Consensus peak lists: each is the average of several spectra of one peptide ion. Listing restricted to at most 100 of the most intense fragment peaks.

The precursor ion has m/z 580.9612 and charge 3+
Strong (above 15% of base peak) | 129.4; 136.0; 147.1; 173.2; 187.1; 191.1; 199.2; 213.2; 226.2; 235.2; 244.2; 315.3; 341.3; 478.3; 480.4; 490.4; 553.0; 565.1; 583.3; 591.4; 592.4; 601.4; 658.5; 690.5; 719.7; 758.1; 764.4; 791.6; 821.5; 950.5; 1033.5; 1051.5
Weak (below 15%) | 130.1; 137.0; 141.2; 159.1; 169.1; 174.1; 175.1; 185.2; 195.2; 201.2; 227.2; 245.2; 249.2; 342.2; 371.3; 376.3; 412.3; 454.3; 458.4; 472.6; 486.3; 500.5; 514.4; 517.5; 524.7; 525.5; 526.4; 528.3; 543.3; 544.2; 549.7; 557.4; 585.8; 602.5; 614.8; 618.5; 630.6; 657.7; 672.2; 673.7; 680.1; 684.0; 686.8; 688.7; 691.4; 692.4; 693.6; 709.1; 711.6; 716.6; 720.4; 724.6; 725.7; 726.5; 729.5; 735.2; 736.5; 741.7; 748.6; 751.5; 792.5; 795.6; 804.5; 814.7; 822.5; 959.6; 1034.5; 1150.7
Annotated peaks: 147.1 -> y1 +K, 244.2 -> y2 +P, 315.3 -> y3 +A, 478.3 -> y4 +Y, 591.4 -> y5 +L, 690.5 -> y6 +V, 791.6 -> y7 +T, 371.3 -> b3 +KLE, 486.3 -> b4 +D, 601.4 -> b5 +D, 764.4 -> b6 +Y, 821.5 -> b7 +G, 950.5 -> b8 +E, 1051.5 -> b9 +T, 526.4 -> b9++, 1150.7 -> b10 +V, 804.5 -> b7-NH3, 1033.5 -> b9-H2O, 517.5 -> b9-H2O++, 458.4 -> a4, 136.0 -> Y immonium, 592.4 -> y5 M+1, 602.5 -> b5 M+1, 691.4 -> y6 M+1, 792.5 -> y7 M+1, 822.5 -> b7 M+1, 1034.5 -> b9-H2O M+1
Proposed peptides: {"KLEDDYGETVLYAPK": "99%"}
Elemental formula: C79H121N17O27; Order taken from the database: K1-E3

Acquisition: The biological material was derived from Zea mays. Fragmentation | HCD. Low-resolution MS/MS; allow 0.5 m/z on fragment masses.